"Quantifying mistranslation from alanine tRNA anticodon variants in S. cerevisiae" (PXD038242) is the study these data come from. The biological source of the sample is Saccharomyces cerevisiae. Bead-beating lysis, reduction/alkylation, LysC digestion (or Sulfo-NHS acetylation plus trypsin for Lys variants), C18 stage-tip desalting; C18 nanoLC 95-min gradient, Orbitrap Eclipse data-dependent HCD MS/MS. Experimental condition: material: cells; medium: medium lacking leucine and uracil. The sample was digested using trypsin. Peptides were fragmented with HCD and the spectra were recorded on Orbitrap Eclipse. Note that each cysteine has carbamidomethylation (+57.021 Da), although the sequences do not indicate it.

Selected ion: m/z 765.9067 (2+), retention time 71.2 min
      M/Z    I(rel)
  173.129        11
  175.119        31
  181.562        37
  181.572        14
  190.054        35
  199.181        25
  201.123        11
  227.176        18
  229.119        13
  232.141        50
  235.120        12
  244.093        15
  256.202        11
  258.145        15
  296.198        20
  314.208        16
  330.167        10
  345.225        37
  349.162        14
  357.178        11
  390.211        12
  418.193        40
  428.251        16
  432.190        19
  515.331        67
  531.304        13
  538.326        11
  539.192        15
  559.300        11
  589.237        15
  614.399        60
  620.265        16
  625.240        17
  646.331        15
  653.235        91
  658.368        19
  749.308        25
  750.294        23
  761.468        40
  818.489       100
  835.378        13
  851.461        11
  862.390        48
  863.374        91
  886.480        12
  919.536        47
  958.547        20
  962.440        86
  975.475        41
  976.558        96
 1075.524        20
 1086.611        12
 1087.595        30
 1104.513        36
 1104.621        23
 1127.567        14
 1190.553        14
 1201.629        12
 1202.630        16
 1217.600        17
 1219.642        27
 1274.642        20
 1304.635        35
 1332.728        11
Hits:
1. LLSIEILEDDSQR (near certain)
Modifications: none; Monoisotopic mass: 1529.7937 Da; Source protein: Conserved oligomeric Golgi complex subunit 4 (COG4, Q06096); Location: 619-631; Organism: Saccharomyces cerevisiae
Ions assigned:
- y1, 175.119
- a2, 199.181
- b2, 227.176
- b3-H2O, 296.198
- b3, 314.208
- y3, 390.211
- b5-H2O, 538.326
- y5, 620.265
- y6, 749.308
- y7, 862.390
- y8, 975.475
- y9, 1104.513
- y10, 1217.600
- y11, 1304.635